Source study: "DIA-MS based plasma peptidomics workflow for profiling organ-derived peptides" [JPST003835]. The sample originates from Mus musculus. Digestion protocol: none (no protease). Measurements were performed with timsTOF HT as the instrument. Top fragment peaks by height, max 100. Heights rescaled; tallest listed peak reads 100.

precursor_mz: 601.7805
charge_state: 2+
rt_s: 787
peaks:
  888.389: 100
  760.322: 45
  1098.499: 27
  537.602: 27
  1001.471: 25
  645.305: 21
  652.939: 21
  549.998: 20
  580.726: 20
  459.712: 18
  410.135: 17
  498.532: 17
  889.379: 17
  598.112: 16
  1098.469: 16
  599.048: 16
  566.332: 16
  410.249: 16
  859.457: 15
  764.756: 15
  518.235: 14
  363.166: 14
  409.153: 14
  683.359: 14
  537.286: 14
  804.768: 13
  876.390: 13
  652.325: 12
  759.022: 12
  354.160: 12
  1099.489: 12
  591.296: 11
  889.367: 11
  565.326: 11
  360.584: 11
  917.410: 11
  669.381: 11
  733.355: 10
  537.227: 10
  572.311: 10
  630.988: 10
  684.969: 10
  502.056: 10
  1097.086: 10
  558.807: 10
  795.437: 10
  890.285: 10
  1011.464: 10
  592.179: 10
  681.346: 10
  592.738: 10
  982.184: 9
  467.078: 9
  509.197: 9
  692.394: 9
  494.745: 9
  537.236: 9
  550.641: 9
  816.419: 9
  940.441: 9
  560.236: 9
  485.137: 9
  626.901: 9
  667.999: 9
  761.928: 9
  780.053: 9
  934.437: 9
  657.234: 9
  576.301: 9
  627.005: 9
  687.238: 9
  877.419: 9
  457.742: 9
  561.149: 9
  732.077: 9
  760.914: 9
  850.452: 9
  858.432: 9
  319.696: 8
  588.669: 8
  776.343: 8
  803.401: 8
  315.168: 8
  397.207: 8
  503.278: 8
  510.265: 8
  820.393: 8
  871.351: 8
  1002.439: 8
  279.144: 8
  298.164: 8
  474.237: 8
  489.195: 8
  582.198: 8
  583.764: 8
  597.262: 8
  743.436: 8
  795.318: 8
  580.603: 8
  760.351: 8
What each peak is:
y4	489.195
y5	645.305
y6	760.322
y7	888.389
y8	1001.471
b3	315.168
b7	877.419
b8	934.437
y7-NH3	871.351
b8-NH3	917.410
Candidate sequences:
1. NSLQDRYGSY	99%
Monoisotopic mass: 1201.5364 Da | Matched intensity: 20% | Bonds covered: 7 of 9 | From protein: ADP-ribosylation factor GTPase-activating protein 2 (Arfgap2, Q99K28) | Protein positions: 511-520 | Protein's organism: Mus musculus | Order taken from the database: N1-S2, S9-Y10